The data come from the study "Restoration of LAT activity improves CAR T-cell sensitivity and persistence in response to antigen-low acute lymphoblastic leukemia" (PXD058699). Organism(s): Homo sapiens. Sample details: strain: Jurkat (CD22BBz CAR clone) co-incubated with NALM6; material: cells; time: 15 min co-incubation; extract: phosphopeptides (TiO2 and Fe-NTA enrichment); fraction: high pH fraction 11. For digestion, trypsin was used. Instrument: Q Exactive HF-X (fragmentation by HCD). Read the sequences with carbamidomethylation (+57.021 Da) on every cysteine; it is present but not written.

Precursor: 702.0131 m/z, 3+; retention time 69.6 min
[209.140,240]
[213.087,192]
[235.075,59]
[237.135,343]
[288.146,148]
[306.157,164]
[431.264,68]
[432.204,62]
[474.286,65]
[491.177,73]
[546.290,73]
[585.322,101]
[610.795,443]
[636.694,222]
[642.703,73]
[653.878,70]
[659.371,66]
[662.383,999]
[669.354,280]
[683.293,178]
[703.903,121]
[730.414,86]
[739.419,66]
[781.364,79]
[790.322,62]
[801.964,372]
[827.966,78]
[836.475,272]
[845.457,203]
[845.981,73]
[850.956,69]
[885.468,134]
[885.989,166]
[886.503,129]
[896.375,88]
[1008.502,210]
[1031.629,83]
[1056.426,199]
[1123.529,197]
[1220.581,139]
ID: HVS[Phospho]PVT[Phospho]PPR[Label:13C(6)]EVPIYANR[Label:13C(6)] (probable, 90%)
Modifications: phosphorylation on S3, phosphorylation on T6, a heavy SILAC label on R9 and a heavy SILAC label on R17
Formula: C75[13C]12H140N26O30P2
Precursor mass error: +3.2 ppm
Matched intensity: 45%
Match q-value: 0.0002
Order not shown by the fragments: H1-V2, P4-T6, P7-V11, P12-R17
Fragment matches:
[209.140,240] = a2
[213.087,192] = ?
[235.075,59] = ?
[237.135,343] = b2
[288.146,148] = ?
[306.157,164] = b3-H3PO4
[431.264,68] = ?
[432.204,62] = ?
[474.286,65] = ?
[491.177,73] = ?
[546.290,73] = ?
[585.322,101] = ?
[610.795,443] = ?
[636.694,222] = ?
[642.703,73] = ?
[653.878,70] = y11-NH3(2+)
[659.371,66] = ?
[662.383,999] = y11(2+)
[669.354,280] = p-H3PO4(3+)
[683.293,178] = b6-H3PO4
[703.903,121] = y12-H3PO4(2+)
[730.414,86] = ?
[739.419,66] = y6
[781.364,79] = ?
[790.322,62] = ?
[801.964,372] = y14-H3PO4(2+)
[827.966,78] = ?
[836.475,272] = ?
[845.457,203] = ?
[845.981,73] = ?
[850.956,69] = y14(2+)
[885.468,134] = y15-H3PO4(2+)
[885.989,166] = ?
[886.503,129] = ?
[896.375,88] = ?
[1008.502,210] = ?
[1031.629,83] = ?
[1056.426,199] = ?
[1123.529,197] = ?
[1220.581,139] = ?